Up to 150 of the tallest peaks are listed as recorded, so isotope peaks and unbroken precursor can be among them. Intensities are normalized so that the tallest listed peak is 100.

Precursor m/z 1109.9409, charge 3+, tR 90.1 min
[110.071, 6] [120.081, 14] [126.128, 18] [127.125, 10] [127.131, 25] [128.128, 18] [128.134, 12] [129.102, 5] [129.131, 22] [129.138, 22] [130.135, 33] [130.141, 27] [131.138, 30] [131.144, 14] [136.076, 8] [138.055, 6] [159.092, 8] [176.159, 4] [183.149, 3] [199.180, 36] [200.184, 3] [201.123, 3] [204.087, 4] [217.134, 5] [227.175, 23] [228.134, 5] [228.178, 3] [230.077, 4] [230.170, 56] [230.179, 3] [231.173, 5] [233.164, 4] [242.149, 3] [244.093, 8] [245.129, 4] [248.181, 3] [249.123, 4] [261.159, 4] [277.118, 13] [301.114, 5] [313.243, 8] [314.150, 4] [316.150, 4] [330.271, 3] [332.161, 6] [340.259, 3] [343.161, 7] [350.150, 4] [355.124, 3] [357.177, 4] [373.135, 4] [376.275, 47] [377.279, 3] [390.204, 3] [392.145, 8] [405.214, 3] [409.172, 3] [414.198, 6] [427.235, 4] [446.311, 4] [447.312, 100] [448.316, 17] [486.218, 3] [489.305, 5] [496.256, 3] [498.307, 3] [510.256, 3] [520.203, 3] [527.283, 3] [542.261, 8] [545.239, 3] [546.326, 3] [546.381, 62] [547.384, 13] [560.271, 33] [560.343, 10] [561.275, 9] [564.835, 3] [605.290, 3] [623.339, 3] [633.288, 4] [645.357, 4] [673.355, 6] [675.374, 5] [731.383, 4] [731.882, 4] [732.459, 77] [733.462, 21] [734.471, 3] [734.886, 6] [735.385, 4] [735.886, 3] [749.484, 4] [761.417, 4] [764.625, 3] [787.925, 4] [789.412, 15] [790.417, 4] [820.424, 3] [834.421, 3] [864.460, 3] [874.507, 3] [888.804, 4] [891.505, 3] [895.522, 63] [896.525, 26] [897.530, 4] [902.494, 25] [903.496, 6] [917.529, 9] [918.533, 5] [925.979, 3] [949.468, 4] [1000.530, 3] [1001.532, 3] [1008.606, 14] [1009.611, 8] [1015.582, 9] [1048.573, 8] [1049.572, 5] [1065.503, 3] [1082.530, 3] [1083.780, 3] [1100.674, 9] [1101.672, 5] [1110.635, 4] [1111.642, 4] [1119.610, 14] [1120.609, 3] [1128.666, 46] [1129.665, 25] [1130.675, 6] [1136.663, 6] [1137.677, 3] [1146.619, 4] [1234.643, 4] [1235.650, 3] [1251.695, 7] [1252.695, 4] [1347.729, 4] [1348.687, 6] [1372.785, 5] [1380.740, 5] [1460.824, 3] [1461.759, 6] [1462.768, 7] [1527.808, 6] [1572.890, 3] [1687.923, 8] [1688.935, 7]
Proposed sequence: LIINDAMK[+229.1629]PFSLDIFEDQLYWVAK[+229.1629] [0.99]
Mods: a TMT 6/10/11-plex tag on K8 and a TMT 6/10/11-plex tag on K24 | Formula: C152[13C]8H245N31[15N]2O41S | Calculated monoisotopic mass: 3326.8031 Da | Explained intensity: 79% | Cleavages seen: 16 of 23 | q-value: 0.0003
Annotated peaks: y1+ at 376.275, y2+ at 447.312, y3+ at 546.381, y4+ at 732.459, y5+ at 895.522, y6+ at 1008.606, y7+ at 1136.663, y8+ at 1251.695, y9+ at 1380.740, y10+ at 1527.808, b2+ at 227.175, b3+ at 340.259, b8+ at 1128.666, b8++ at 564.835, b10+ at 1372.785, b12+ at 1572.890, b13+ at 1687.923, b6-NH3+ at 623.339, b8-NH3+ at 1111.642, a2+ at 199.180, a8+ at 1100.674, internal SL at 201.123, internal PF-CO at 217.134, internal IN at 228.134, internal ND at 230.077, internal IF-CO at 233.164, internal QL at 242.149, internal DQ at 244.093, internal PF at 245.129, internal FE-CO at 249.123, internal IF at 261.159, internal FE at 277.118, internal NDA at 301.114, internal PFS-H2O at 314.150, internal SLD at 316.150, internal PFS at 332.161, internal IND at 343.161, internal YW at 350.150, internal EDQ-H2O at 355.124, internal DQL at 357.177, internal EDQ at 373.135, internal IFE at 390.204, internal FED at 392.145, internal QLY at 405.214, internal INDA at 414.198, internal EDQL at 486.218, internal MK[+229.1629] at 489.305, internal FEDQ at 520.203, internal PFSLD at 560.271, internal AMK[+229.1629] at 560.343, internal PFSLDI at 673.355, imm F at 120.081, imm Y at 136.076, imm W at 159.092, intact tag at 230.170, reporter at 126.128, reporter at 127.125, reporter at 127.131, reporter at 128.128, reporter at 128.134, reporter at 129.131, reporter at 129.138, reporter at 130.135, reporter at 130.141, reporter at 131.138, reporter at 131.144, a2+ iso1 at 200.184, b2+ iso1 at 228.178, intact tag iso1 at 231.173, y1+ iso1 at 377.279, y2+ iso1 at 448.316, y3+ iso1 at 547.384, internal PFSLD iso1 at 561.275, y4+ iso1 at 733.462, y4+ iso2 at 734.471, y5+ iso1 at 896.525, y5+ iso2 at 897.530, y6+ iso1 at 1009.611, a8+ iso1 at 1101.672, b8+ iso1 at 1129.665, b8+ iso2 at 1130.675, y8+ iso1 at 1252.695, b13+ iso1 at 1688.935

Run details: The material is from Mus musculus. Sample details: strain: C57BL/6N; sex: male and female mixed in TMT set. Proteolysis was carried out with trypsin. Peptides were fragmented with HCD and the spectra were recorded on Orbitrap Exploris 240.